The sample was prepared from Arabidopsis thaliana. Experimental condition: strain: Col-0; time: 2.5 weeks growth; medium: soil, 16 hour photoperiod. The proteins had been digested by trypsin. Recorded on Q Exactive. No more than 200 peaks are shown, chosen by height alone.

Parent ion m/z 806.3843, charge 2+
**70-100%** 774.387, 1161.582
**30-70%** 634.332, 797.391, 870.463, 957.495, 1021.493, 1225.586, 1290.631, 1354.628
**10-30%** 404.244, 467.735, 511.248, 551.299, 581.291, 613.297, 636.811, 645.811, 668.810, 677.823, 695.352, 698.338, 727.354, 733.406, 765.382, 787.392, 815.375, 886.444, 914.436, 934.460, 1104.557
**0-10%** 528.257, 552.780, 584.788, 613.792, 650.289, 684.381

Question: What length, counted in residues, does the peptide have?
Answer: 15 residues in total.

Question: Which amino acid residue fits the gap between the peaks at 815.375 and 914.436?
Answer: Peak-to-peak difference 99.061; matches valine (V), residue mass 99.068.

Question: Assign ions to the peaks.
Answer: y5 551.299, y6 +M(ox) 698.338, y7 +V 797.391, y8 +H 934.460, y8++ 467.735, y9 +S 1021.493, y9++ 511.248, y10++ +F 584.788, y11 +G 1225.586, y11++ 613.297, y12 +E 1354.628, y12++ 677.823, y13++ +V 727.354, b8 815.375, b9 +V 914.436, y6-CH4SO 634.332, y7-CH4SO 733.406, y8-CH4SO 870.463, y9-CH4SO 957.495, y11-CH4SO 1161.582, y12-CH4SO 1290.631, y12-H2O++ 668.810, y13-CH4SO++ 695.352, a9 886.444, prec-CH4SO++ 774.387

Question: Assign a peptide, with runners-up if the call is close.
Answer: GTVEGFSHVM(ox)FATGR
Probability: 0.99
Competing matches: none found

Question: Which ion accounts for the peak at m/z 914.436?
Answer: For m/z 914.436, the assignment is b9: the first 9 residues (GTVEGFSHV), charge 1+.